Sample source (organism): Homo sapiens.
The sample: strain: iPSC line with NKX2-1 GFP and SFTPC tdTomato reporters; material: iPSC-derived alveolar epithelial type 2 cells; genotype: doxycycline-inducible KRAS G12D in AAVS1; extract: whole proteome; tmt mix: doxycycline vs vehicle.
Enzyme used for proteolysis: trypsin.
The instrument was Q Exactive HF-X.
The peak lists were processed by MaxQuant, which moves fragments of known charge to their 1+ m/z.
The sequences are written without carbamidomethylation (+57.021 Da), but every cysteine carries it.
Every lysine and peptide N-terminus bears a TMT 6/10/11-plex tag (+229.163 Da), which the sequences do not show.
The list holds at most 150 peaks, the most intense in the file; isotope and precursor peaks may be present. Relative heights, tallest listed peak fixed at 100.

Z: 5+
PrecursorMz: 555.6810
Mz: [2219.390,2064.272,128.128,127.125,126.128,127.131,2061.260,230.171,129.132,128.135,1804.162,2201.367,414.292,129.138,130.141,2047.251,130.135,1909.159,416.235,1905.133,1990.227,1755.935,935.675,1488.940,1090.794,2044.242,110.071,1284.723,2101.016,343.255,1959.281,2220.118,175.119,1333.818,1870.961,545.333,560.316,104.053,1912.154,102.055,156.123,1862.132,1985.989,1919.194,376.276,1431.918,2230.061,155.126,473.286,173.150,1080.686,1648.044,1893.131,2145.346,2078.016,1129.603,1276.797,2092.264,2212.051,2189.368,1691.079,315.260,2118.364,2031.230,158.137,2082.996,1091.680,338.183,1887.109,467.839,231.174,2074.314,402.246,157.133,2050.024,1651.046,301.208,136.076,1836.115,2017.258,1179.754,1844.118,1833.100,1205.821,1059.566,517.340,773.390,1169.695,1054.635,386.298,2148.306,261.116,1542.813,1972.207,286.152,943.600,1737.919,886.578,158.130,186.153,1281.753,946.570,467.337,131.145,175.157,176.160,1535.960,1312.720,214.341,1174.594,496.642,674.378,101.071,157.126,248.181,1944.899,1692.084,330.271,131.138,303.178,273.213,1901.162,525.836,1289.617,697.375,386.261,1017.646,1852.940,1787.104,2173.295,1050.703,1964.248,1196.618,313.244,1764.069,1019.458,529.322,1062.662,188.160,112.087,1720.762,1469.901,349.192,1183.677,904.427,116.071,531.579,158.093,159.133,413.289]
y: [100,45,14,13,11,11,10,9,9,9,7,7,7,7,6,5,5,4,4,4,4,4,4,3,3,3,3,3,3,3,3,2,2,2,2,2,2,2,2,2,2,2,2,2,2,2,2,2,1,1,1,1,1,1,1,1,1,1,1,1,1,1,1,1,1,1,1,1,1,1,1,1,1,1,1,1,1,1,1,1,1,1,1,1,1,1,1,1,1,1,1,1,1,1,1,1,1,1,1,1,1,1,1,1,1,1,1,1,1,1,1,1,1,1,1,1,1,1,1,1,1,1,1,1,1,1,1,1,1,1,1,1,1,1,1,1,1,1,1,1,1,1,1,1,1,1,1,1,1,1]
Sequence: IAMEN[Deamidated]DDGRTEEEKHSAVQR
Est. probability: 0.90
PTMs: deamidation on N5
Elemental formula: C108[13C]8H190N32[15N]2O42S
Bond coverage: 17 of 19
Protein match: Ataxin-2-like protein (ATXN2L, Q8WWM7)
Position in protein: 313-332
Protein's organism: Homo sapiens
Neutral mass: 2773.369 Da
Peaks accounted for: 101.07 imm Q, 102.06 imm E, 104.05 imm M, 110.07 imm H, 112.09 imm R-NH3, 126.13 reporter ion, 127.13 reporter ion, 127.13 reporter ion, 128.13 reporter ion, 128.14 reporter ion, 129.13 reporter ion, 129.14 reporter ion, 130.14 reporter ion, 130.14 reporter ion, 131.14 reporter ion, 131.15 reporter ion, 158.09 y(1)-NH3, 175.12 y(1), 230.17 whole tag, 231.17 whole tag iso1, 286.15 y(2)-NH3, 303.18 y(2), 315.26 a(1), 343.26 b(1), 349.19 y(6)++, 386.30 a(2), 402.25 y(3), 414.29 b(2), 473.29 y(4), 517.34 a(3), 545.33 b(3), 560.32 y(5), 674.38 b(4), 697.38 y(6), 904.43 b(6), 1019.46 b(7), 1054.64 y(7), 1183.68 y(8), 1312.72 y(9), 1542.81 y(11), 1720.76 b(13), 1737.92 y(13)-H2O, 1755.94 y(13), 1852.94 y(14)-H2O, 1870.96 y(14), 1985.99 y(15), 2050.02 a(14), 2078.02 b(14), 2083.00 y(16)-H2O, 2101.02 y(16), 2212.05 y(17)-H2O, 2230.06 y(17)